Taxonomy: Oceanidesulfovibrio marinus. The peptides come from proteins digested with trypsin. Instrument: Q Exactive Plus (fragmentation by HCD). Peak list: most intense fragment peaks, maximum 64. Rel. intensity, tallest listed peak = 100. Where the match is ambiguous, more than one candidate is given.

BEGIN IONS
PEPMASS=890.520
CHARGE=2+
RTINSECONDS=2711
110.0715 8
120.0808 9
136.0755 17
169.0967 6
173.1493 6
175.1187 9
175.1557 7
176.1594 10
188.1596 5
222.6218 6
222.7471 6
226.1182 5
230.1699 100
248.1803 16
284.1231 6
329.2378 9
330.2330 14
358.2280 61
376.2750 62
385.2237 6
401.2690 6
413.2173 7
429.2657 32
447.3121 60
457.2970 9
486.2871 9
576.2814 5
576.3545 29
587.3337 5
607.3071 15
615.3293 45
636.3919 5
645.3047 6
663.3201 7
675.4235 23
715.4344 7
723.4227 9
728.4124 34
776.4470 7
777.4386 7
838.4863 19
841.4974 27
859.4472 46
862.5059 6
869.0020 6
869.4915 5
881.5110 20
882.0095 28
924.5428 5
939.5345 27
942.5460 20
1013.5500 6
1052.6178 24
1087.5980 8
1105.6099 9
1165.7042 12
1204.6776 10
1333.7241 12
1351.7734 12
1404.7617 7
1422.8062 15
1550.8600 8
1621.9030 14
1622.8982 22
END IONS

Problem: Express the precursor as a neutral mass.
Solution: It is 1779.025 Da, since (m/z − 1.00728) × 2 gives that value.

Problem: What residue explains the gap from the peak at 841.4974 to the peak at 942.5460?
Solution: The peaks are 101.0486 apart, matching threonine (T) with residue mass 101.0477.

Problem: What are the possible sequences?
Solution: (+229.16)-QAGEILTYVEAK(+229.16)
Probability: 99%

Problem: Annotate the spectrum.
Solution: y1+ +K(+229.16) (376.2750), y2+ +A (447.3121), y3+ +E (576.3545), y4+ +V (675.4235), y5+ +Y (838.4863), y6+ +T (939.5345), y7+ +L (1052.6178), y8+ +I (1165.7042), y10+ +GE (1351.7734), y11+ +A (1422.8062), b1+ +(+229.16)-Q (358.2280), b2+ +A (429.2657), b3+ +G (486.2871), b4+ +E (615.3293), b5+ +I (728.4124), b6+ +L (841.4974), b7+ +T (942.5460), b8+ +Y (1105.6099), b9+ +V (1204.6776), b10+ +E (1333.7241), b11+ +A (1404.7617), b7-H2O+ (924.5428), b8-H2O+ (1087.5980), a1+ (330.2330), a2+ (401.2690), a4+ (587.3337), precursor-H2O++ (881.5110), precursor-NH3++ (882.0095), Y immonium (136.0755), cleaved tag (230.1699)